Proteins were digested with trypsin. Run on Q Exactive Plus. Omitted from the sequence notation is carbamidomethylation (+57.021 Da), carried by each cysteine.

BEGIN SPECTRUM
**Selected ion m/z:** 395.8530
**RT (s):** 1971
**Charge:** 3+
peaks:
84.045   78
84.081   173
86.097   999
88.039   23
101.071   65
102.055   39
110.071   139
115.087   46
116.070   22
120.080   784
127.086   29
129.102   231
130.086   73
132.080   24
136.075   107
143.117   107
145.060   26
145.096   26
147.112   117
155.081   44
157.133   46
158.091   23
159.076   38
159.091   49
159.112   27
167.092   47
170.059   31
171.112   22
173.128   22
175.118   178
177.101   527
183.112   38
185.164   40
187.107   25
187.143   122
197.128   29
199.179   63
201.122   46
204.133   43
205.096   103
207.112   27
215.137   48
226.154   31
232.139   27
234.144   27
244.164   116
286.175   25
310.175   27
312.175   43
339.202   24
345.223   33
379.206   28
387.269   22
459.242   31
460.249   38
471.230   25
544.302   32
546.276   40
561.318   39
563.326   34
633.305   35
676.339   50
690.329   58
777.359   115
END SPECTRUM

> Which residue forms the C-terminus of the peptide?
R = arginine.

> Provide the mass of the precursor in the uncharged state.
Multiplying (m/z − 1.00728) by 3 gives a neutral mass of 1184.537 Da.

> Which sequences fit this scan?
GFGFSGSSFHR
Assignment confidence: 0.99

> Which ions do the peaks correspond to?
110.071: Imm-H, 120.080: Imm-F, 158.091: y1-17, 175.118: y1, 177.101: a2, 205.096: b2, 312.175: y2, 459.242: y3, 546.276: y4, 633.305: y5, 690.329: y6, 777.359: y7

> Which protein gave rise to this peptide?
Peptidyl-prolyl cis-trans isomerase (PHATRDRAFT_43152, B7FQT3), residues 45 to 55.

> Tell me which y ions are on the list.
y1, y2, y3, y4, y5, y6 and y7.